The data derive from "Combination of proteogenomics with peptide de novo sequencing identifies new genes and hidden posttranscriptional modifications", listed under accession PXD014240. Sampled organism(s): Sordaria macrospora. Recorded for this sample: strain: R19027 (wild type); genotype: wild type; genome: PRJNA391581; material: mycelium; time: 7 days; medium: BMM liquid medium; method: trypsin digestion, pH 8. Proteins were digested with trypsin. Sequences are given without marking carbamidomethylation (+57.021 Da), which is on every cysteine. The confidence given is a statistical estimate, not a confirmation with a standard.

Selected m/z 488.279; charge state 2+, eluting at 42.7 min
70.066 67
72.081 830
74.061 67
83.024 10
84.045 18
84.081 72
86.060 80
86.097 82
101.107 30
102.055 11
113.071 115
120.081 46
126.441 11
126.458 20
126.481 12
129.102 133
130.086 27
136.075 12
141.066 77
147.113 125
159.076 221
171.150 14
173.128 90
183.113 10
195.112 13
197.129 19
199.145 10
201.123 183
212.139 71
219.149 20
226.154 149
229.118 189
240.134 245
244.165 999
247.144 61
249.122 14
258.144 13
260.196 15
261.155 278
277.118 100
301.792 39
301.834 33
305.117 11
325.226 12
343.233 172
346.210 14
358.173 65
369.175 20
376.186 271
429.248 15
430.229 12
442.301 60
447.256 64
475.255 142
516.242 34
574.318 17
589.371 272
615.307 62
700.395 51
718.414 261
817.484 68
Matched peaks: y2 at 244.17, immonium V at 72.08, y5 at 589.37, internal-VEF at 376.19, y6 at 718.41, b3-H2O at 240.13, b2 at 159.08, internal-VE at 229.12, internal-TV at 201.12, y3 at 343.23, y2-H2O at 226.15, internal-VEFV at 475.26, y1-H2O at 129.10, y1 at 147.11, internal-EF at 277.12, internal-TV-CO at 173.13, b2-H2O at 141.07, immonium K-NH3 at 84.08, y7 at 817.48, immonium T at 74.06, immonium P at 70.07, internal-VEF-H2O at 358.17, internal-FV at 247.14, y4 at 442.30, immonium F at 120.08, b5-H2O at 516.24, immonium K at 101.11, y1-NH3 at 130.09, internal-FV-CO at 219.15, b4-H2O at 369.18, internal-VP at 197.13, immonium E-H2O at 84.05, internal-FVV at 346.21, internal-EF-CO at 249.12, internal-VV-CO at 171.15, b3 at 258.14, y3-H2O at 325.23, immonium E at 102.06, internal-TV-H2O at 183.11, internal-VV at 199.15
Peptide matches:
- GTVEFVVPK (99%)
Modifications: none
Molecular formula: C46H74N10O13
Theoretical neutral mass: 974.5437 Da
Explained intensity: 84%
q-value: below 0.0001
Protein match: Uncharacterized protein (SMACR_05922, A0A8S9A0C2)
Protein positions: 393-401
Species: Sordaria macrospora
Order not fixed by the main ion series: G1-T2